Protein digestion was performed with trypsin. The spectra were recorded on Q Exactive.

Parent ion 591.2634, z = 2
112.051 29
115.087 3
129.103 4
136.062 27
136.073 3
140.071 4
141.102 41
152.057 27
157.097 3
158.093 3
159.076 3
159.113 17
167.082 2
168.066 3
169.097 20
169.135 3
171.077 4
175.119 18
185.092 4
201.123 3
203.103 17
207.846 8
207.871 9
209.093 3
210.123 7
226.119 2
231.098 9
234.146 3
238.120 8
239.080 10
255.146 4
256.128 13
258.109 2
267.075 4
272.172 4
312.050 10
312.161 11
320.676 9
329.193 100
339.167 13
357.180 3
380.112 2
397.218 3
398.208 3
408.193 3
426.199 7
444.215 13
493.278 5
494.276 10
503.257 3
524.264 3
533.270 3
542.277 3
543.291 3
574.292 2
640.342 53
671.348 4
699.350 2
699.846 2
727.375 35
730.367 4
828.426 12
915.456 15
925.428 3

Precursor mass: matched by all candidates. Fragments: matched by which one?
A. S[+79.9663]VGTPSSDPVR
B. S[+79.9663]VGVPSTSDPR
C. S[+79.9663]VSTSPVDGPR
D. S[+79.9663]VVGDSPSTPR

C

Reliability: confident
What each peak is:
329.193  y3
640.342  y6
727.375  y7
169.097  b2-H3PO4
175.119  y1
915.456  y9
256.128  b3-H3PO4
444.215  y4
828.426  y8
239.080  a2
320.676  y6²⁺
267.075  b2
272.172  y2
185.092  SP internal
255.146  y2-NH3
542.277  precursor-H3PO4²⁺
357.180  b4-H3PO4
543.291  y5
158.093  y1-NH3
157.097  SP-CO internal
167.082  SP-H2O internal